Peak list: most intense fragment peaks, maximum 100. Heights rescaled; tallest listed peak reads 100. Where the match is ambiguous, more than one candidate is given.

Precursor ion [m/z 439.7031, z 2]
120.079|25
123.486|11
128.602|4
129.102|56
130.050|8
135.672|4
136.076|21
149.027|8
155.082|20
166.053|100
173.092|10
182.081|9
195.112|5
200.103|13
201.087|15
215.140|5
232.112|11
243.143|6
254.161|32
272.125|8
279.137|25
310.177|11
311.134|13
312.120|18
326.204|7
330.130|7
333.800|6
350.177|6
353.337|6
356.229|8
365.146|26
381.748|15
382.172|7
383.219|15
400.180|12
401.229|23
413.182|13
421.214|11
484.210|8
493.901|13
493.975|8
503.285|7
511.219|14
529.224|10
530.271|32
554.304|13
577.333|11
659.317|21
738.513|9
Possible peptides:
1. EAEAGAAIM(ox): 99%
PTMs: oxidation on M9
Theoretical neutral mass: 877.3851 Da
Error: +7.4 ppm
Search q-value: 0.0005
From protein: Biorientation of chromosomes in cell division protein 1-like 1 (BOD1L1, Q8NFC6)
Protein positions: 1916-1924
Taxon: Homo sapiens
Precursor neutral mass: 877.392 Da
Fragment assignments: {"166.053": "y1+", "279.137": "y2+", "350.177": "y3+", "421.214": "y4+", "201.087": "b2+", "330.130": "b3+", "529.224": "b6+", "215.140": "y2-CH4SO+", "312.120": "b3-H2O+", "511.219": "b6-H2O+", "173.092": "a2+", "200.103": "int(AGA)", "272.125": "int(AEA)"}
Likely also present: RPFEENGACKY, charge 3, m/z 438.54; its peaks: y1+ 182.081, b2+ 254.161, y2+ 310.177, b3+ 401.229, y3+ 413.182, b4+ 530.271, b5+ 659.317

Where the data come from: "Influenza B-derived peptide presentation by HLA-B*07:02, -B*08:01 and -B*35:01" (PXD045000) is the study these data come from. The sample derives from Homo sapiens. Sample conditions: strain: C1R.B*35:01; material: B-lymphoblastoid cells; genotype: transfected with HLA-B*35:01; treatment: uninfected; extract: HLA class I peptides immunopurified with W6/32 antibody; fraction: pool 2. The peptides were measured without protease digestion. Instrument | Q Exactive.